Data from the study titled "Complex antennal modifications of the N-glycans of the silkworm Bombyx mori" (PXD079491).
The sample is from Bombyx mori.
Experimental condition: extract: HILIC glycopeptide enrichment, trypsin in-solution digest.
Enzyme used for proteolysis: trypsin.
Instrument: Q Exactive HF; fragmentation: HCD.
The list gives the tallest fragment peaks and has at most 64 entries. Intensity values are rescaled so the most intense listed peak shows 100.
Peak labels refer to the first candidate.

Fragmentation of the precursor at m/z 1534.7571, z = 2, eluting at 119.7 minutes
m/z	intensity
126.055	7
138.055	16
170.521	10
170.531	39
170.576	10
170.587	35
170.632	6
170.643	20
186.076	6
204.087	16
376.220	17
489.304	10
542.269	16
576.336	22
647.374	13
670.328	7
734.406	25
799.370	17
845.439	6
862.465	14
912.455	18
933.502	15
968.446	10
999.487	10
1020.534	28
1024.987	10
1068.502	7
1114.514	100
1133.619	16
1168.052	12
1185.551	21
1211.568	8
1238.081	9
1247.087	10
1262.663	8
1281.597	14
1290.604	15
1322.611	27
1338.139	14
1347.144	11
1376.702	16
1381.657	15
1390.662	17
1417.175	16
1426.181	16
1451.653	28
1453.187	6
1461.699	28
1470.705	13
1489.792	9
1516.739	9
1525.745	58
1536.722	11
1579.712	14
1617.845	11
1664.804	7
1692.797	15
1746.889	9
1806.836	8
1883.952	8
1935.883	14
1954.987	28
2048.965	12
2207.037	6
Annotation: y_4+ at 376.220; y_5+ at 489.304; y_6+ at 576.336; y_7+ at 647.374; y_8+ at 734.406; y_9+ at 862.465; y_10+ at 933.502; y_11+ at 1020.534; y_12+ at 1133.619; y_13+ at 1262.663; y_14+ at 1376.702; y_15+ at 1489.792; y_16+ at 1617.845; y_17+ at 1746.889; y_18+ at 1883.952; y_19+ at 1954.987; b_4+ at 542.269; b_5+ at 670.328; b_6+ at 799.370; b_7+ at 912.455; b_8+ at 999.487; b_9+ at 1114.514; b_10+ at 1185.551; b_11+ at 1322.611; b_12+ at 1451.653; b_13+ at 1579.712; b_14+ at 1692.797; b_15+ at 1806.836; b_16+ at 1935.883; b_16++ at 968.446; b_17+ at 2048.965; b_17++ at 1024.987; b_18++ at 1068.502; b_19+ at 2207.037; b_20++ at 1168.052; b_21++ at 1211.568; b_22++ at 1247.087; b_23++ at 1290.604; b_24++ at 1347.144; b_25++ at 1390.662; b_26++ at 1426.181; b_27++ at 1461.699; y_9-NH3+ at 845.439; b_22-H2O++ at 1238.081; b_23-H2O++ at 1281.597; b_24-H2O++ at 1338.139; b_25-H2O++ at 1381.657; b_26-H2O++ at 1417.175; b_27-NH3++ at 1453.187; a_14+ at 1664.804; precursor-H2O++ at 1525.745
Proposed peptides:
1. [+57.0215]-RQAEQELSDAHEQLNELSAQSASLSAAK (0.30)
2. RQAE[+57.0215]QELSDAHEQLNELSAQSASLSAAK (0.15)
3. something else (0.55)